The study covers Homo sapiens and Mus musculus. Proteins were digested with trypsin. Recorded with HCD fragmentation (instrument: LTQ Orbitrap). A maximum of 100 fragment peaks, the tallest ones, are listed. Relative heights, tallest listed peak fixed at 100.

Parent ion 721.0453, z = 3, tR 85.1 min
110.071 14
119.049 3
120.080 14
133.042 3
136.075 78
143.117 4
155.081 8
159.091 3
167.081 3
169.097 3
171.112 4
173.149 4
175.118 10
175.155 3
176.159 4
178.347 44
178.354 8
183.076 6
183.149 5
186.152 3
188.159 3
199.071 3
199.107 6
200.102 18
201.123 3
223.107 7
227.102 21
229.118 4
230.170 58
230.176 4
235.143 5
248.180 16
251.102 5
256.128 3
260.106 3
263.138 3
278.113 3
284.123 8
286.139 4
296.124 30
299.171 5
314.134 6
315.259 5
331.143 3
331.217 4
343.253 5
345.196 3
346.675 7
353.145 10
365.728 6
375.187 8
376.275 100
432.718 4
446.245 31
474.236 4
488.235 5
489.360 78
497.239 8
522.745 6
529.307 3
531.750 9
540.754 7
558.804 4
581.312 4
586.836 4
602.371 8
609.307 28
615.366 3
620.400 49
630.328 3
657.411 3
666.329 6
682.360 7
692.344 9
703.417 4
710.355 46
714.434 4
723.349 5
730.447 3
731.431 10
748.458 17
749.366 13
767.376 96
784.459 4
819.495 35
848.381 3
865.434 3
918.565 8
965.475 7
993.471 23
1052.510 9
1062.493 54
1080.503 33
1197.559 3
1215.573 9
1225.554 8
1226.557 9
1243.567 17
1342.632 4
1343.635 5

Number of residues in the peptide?
The peptide has 15 residues.

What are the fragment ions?
imm(Y) 136.075, internal VA-CO 143.117, internal GP 155.081, internal VA 171.112, internal PE-CO 199.107, internal AQ 200.102, internal SY-CO 223.107, internal PE 227.102, whole tag 230.170, internal YV-CO 235.143, internal SY 251.102, internal TGP 256.128, internal QM 260.106, internal YV 263.138, internal GPE 284.123, internal PES-H2O 296.124, internal VAQ 299.171, internal PES 314.134, internal AQM 331.143, b1 331.217, y1 376.275, b2 446.245, y2 489.360, a3 581.312, b3 609.307, y3 620.400, a4 682.360, b4-H2O 692.344, b4 710.355, y4-H2O 730.447, y4-NH3 731.431, y4 748.458, b5-H2O 749.366, b5 767.376, y5 819.495, y6 918.565, a7 965.475, b7 993.471, a8 1052.510, b8-H2O 1062.493, b8 1080.503, a9 1215.573, b9-H2O 1225.554, b9-H2O iso1 1226.557, b9 1243.567, b10 1342.632, b10 iso1 1343.635

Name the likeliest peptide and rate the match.
[TMT6plex]-TDYTGPESYVAQMIK[TMT6plex]
Confidence in the match: very high, 99%

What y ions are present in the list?
y1, y2, y3, y4, y5 and y6.